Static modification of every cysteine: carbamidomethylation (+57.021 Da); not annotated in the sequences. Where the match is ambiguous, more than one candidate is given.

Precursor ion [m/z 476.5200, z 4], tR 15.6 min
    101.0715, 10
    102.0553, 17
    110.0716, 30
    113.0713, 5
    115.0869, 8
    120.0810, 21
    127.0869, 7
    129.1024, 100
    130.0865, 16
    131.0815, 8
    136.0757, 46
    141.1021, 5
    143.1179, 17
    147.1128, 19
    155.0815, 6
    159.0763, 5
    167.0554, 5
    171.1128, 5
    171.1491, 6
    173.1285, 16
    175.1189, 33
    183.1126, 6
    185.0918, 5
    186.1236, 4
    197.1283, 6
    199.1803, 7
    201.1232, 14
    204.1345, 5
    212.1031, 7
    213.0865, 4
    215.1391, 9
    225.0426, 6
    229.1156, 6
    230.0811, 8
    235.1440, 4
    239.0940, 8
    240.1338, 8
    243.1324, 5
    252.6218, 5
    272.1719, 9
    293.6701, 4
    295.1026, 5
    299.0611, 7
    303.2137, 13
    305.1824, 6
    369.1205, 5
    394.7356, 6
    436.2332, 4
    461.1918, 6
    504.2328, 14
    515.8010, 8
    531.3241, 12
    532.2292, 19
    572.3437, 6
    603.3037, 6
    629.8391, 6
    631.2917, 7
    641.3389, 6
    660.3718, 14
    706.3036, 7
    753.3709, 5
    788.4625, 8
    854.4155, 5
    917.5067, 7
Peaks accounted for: 175.1189 y1 +R, 303.2137 y2 +K, 531.3241 y4 +VE, 660.3718 y5 +E, 788.4625 y6 +K, 394.7356 y6++, 917.5067 y7 +E, 515.8010 y8++ +L, 572.3437 y9++ +L, 129.1024 b2++ +KK, 102.0553 imm. E, 136.0757 imm. Y
Rank 1: KKPNYELLEKEVEKR [very high, 99%]
Chemical formula: C85H143N23O26
Share of listed intensity explained: 39%
Backbone bonds with an ion: 9 of 14
Protein match: Cyclin-L1 (CCNL1, Q9UK58)
Protein positions: 292-306
Protein's organism: Homo sapiens
Measured neutral mass: 1902.051 Da
Residues whose order the peaks leave open: P3-E6, V12-E13

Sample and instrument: The sample originates from Homo sapiens. Sample details: material: peripheral blood mononuclear cells; treatment: inflammatory stimulation plus dexamethasone; extract: nuclear proteins; method: Q Exactive LC-MS/MS. Protease used: trypsin. The experiment used HCD for fragmentation.